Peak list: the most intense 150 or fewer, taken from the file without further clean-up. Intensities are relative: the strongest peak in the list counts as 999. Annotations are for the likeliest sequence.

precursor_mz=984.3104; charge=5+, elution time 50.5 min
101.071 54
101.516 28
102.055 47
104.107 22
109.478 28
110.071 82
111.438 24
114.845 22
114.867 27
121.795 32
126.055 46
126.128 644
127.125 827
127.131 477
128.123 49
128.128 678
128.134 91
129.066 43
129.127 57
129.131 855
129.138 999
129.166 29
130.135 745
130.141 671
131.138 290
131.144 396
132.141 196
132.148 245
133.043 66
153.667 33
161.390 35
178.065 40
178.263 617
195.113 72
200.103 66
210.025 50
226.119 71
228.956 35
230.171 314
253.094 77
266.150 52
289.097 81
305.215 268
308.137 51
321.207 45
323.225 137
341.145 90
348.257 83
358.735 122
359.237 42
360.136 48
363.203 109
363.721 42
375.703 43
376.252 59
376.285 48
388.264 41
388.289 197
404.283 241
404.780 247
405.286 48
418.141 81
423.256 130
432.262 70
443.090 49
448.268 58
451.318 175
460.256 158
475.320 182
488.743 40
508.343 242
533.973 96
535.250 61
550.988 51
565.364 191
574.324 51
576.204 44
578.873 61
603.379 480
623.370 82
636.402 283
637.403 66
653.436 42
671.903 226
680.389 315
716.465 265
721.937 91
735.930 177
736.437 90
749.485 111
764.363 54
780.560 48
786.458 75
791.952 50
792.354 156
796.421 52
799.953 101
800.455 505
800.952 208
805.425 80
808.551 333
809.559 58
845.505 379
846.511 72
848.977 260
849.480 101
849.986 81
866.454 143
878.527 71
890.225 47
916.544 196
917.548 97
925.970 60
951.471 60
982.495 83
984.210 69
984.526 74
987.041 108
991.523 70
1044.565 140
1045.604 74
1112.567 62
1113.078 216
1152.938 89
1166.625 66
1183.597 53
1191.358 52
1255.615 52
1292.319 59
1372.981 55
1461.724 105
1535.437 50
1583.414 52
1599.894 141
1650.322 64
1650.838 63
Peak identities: 451.318: y1 +K(+304.21), 565.364: y2 +N, 636.402: y3 +A, 749.485: y4 +I, 878.527: y5 +E, 1166.625: y7 +C(+57.02)Q, 987.041: y12²⁺, 1113.078: y14²⁺ +HD, 1152.938: y22³⁺, 404.283: b1 +(+304.21)-V, 475.320: b2 +A, 603.379: b3 +Q, 716.465: b4 +L, 845.505: b5 +E, 916.544: b6 +A, 1461.724: b10, 982.495: b20³⁺, 376.285: a1, 360.136: internal AQC(+57.02), 418.141: internal C(+57.02)QE, 805.425: internal PC(+57.02)K(+304.21)D, 991.523: internal PC(+57.02)K(+304.21)DSV, 101.071: Imm-Q, 102.055: Imm-E, 110.071: Imm-H, 133.043: Imm-C(cam), 305.215: intact tag, 126.128: tag reporter, 127.125: tag reporter, 127.131: tag reporter, 128.123: tag reporter, 128.128: tag reporter, 128.134: tag reporter, 129.127: tag reporter, 129.131: tag reporter, 129.138: tag reporter, 130.135: tag reporter, 130.141: tag reporter, 131.138: tag reporter, 131.144: tag reporter, 132.141: tag reporter, 132.148: tag reporter, 405.286: b1 iso1, 637.403: y3 iso1, 846.511: b5 iso1, 917.548: b6 iso1
Candidate: (+304.21)-VAQLEAQC(+57.02)QEPC(+57.02)K(+304.21)DSVQIHDTTGK(+304.21)DC(+57.02)QEIANK(+304.21) - 0.99
Molecular formula: C182[13C]28H346N50[15N]8O69S3
Calculated mass: 4916.5213 Da
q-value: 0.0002
Species: Mus musculus
Order taken from the database: Q7-E10, P11-I18, H19-D20, T21-D25, C26-Q27

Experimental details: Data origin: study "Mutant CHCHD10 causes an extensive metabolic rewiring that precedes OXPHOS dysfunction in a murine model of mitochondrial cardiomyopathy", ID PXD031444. Sample from Mus musculus. Sample conditions: material: heart. Digestion protease: trypsin. Instrument used: Orbitrap Fusion Lumos. Fragmentation used: HCD.